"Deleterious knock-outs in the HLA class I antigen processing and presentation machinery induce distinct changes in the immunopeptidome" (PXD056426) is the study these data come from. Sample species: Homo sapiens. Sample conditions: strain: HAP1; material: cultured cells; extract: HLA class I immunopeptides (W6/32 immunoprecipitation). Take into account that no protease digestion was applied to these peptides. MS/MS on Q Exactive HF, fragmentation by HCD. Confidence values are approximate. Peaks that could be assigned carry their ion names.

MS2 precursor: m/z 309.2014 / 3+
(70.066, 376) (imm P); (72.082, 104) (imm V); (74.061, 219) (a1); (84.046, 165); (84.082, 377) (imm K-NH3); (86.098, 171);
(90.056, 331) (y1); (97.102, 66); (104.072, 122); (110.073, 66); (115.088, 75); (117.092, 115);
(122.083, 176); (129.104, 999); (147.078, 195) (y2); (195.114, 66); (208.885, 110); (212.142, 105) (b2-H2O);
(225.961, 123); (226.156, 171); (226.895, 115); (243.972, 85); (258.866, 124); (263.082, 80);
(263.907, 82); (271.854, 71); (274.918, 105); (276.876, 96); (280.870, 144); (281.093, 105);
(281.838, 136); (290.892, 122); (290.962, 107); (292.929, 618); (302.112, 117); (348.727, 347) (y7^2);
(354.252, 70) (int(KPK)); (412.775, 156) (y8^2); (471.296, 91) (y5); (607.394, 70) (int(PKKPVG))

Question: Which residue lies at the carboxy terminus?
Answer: Alanine (A)

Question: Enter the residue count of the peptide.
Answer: A total of 9 residues.

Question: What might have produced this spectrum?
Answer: TKPKKPVGA - confident

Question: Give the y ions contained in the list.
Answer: y1, y2, y5, y7 and y8.

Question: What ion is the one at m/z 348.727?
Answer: The annotation at m/z 348.727 is y7^2, which stands for the last 7 residues (PKKPVGA), charge 2+.